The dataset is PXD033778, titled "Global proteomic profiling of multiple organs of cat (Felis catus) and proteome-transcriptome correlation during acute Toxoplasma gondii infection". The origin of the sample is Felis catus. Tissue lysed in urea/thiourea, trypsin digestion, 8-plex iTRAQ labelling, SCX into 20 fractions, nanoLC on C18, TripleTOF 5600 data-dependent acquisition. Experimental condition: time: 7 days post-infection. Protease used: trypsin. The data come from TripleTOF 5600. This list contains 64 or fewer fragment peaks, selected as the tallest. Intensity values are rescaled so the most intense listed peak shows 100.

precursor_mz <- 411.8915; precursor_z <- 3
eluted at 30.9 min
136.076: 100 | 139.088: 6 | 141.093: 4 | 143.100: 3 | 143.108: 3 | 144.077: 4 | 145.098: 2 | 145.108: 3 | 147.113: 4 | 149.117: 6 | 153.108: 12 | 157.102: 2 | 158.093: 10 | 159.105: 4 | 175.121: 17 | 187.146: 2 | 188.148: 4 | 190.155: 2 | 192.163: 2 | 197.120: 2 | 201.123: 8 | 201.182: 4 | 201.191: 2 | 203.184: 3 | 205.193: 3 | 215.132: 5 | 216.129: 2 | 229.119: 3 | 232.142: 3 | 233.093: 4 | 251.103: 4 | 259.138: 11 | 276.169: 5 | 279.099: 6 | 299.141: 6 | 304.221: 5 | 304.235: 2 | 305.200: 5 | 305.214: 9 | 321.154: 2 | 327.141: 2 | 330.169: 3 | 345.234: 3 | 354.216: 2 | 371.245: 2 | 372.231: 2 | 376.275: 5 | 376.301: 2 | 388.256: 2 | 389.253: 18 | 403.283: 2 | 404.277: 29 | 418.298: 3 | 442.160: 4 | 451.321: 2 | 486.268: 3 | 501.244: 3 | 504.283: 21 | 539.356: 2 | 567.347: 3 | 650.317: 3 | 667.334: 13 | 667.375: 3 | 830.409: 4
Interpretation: [iTRAQ8plex]-VYYDLTR
Confidence in the match: 0.99
Calculated mass: 1232.6708 Da | Precursor error: -14.7 ppm | Intensity explained: 67% | Organism: Felis catus | Order not fixed by the main ion series: none
Matched peaks: {"136.08": "imm(Y)", "158.09": "y1-NH3+", "175.12": "y1+", "201.12": "int DL-CO", "229.12": "int DL", "251.10": "int YD-CO", "259.14": "y2-NH3+", "276.17": "y2+", "279.10": "int YD", "305.21": "whole tag", "330.17": "int DLT", "371.25": "y3-H2O+", "372.23": "y3-NH3+", "389.25": "y3+", "404.28": "b1+", "442.16": "int YYD", "486.27": "y4-H2O+", "504.28": "y4+", "539.36": "a2+", "567.35": "b2+", "650.32": "y5-NH3+", "667.33": "y5+", "830.41": "y6+"}